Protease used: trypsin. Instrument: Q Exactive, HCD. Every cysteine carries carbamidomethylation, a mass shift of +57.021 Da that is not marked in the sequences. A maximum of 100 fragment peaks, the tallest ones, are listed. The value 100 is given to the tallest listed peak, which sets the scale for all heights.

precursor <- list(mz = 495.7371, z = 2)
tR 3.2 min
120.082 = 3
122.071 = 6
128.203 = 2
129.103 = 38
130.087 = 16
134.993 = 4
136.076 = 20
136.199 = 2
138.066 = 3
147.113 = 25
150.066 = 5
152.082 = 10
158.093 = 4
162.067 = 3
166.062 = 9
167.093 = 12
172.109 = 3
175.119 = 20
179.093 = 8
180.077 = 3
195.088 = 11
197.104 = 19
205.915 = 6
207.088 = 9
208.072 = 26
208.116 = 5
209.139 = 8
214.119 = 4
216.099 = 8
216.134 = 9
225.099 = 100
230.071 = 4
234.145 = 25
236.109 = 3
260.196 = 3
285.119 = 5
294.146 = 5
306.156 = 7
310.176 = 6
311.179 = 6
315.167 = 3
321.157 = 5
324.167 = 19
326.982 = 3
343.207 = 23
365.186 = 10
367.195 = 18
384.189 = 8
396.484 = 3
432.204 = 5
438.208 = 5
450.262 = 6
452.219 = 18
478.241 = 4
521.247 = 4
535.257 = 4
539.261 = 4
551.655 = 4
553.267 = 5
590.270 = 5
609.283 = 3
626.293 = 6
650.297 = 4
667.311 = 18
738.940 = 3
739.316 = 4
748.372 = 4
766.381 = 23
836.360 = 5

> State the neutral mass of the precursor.
With 1.00728 as the proton mass, (m/z − 1.00728) × 2 = 989.460 Da.

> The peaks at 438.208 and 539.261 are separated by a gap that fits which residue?
The interval measures 101.053 and matches threonine (T), residue mass 101.048.

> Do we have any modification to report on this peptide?
Modifications to report: none.

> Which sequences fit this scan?
SHVNTSMSK
Assignment confidence: secure, 99%

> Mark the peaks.
225.099 → b2
129.103 → y1-H2O
234.145 → y2
147.113 → y1
766.381 → y7
197.104 → a2
324.167 → b3
452.219 → y4
667.311 → y6
130.087 → y1-NH3
365.186 → y3
207.088 → b2-H2O
216.134 → y2-H2O
216.099 → internal-NT
306.156 → b3-H2O
626.293 → b6
438.208 → b4
553.267 → y5
539.261 → b5
748.372 → y7-H2O
739.316 → b7-H2O
214.119 → internal-VN
521.247 → b5-H2O
535.257 → y5-H2O
315.167 → internal-VNT